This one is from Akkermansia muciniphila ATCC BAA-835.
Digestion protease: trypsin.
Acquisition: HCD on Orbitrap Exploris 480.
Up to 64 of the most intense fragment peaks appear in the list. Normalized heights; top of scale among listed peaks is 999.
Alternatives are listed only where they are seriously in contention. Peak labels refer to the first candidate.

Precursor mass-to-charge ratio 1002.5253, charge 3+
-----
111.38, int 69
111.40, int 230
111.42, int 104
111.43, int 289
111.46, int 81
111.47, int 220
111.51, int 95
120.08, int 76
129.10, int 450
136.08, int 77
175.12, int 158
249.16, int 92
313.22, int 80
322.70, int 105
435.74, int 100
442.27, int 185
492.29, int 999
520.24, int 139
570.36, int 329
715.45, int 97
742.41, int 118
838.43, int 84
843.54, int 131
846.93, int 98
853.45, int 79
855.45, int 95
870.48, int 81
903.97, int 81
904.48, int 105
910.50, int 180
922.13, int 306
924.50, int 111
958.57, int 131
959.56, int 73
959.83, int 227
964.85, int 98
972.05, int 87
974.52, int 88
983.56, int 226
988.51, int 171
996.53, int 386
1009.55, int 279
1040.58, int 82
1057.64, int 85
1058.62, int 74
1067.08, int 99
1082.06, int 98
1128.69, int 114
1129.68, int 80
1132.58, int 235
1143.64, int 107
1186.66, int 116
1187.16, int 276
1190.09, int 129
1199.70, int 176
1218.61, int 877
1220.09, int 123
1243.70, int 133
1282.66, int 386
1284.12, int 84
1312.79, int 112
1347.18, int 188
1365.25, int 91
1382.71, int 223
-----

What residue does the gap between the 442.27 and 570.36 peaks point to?
Delta = 128.09; match: lysine (K) (residue mass 128.09).

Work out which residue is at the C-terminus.
Arginine [R].

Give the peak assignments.
y1 (175.12) | y5²⁺ (322.70) | y7 (870.48) | y7²⁺ (435.74) | y8 (983.56) | y8²⁺ (492.29) | y16²⁺ (924.50) | y18²⁺ (1009.55) | y20²⁺ (1132.58) | y21²⁺ (1190.09) | y22²⁺ (1218.61) | y23²⁺ (1282.66) | y24²⁺ (1347.18) | y25²⁺ (1382.71) | y25³⁺ (922.13) | y26³⁺ (959.83) | b3 (313.22) | b4 (442.27) | b5 (570.36) | b7 (742.41) | b17²⁺ (903.97) | y7-NH3 (853.45) | b8-H2O (855.45) | Imm-Y (136.08) | b17²⁺ 13C (904.48)

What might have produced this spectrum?
KLAEKGDMDAVTALYTVTDLPEAELRR [secure]